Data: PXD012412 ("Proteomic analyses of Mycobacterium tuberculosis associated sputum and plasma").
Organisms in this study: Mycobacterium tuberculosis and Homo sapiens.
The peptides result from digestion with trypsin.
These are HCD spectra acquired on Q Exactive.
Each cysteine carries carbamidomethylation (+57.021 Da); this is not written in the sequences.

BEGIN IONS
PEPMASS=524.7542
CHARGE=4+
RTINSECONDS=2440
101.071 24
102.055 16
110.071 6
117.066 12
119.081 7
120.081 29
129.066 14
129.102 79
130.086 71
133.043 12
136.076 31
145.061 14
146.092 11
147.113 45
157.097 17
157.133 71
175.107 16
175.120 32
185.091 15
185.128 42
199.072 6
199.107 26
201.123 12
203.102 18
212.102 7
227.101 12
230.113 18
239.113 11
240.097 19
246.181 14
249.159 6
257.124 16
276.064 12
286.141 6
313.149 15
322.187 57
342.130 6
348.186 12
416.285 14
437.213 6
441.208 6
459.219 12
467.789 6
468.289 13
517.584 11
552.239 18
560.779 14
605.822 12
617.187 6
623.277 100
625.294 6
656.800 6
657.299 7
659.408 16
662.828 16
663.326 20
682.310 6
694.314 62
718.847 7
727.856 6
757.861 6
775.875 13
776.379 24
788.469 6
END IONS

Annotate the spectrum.
y1 at 147.113; y2 at 246.181; y4 at 416.285; y6 at 659.408; y8^2+ at 467.789; y11^2+ at 662.828; y13^2+ at 775.875; y13^3+ at 517.584; b2 at 203.102; b4 at 459.219; y1-H2O at 129.102; y1-NH3 at 130.086; y12-NH3^2+ at 718.847; b2-H2O at 185.091; b3-H2O at 313.149; b4-H2O at 441.208; b6-H2O at 625.294; a2 at 175.107; int. DGL at 286.141; int. PED at 342.130; int. PEDCD at 617.187; immonium Q at 101.071; immonium E at 102.055; immonium F at 120.081; immonium C(cam) at 133.043; y11^2+ M+1 at 663.326; y13^2+ M+1 at 776.379

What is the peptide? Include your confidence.
TTQQSPEDCDFKKDGLVK
Certainty: confident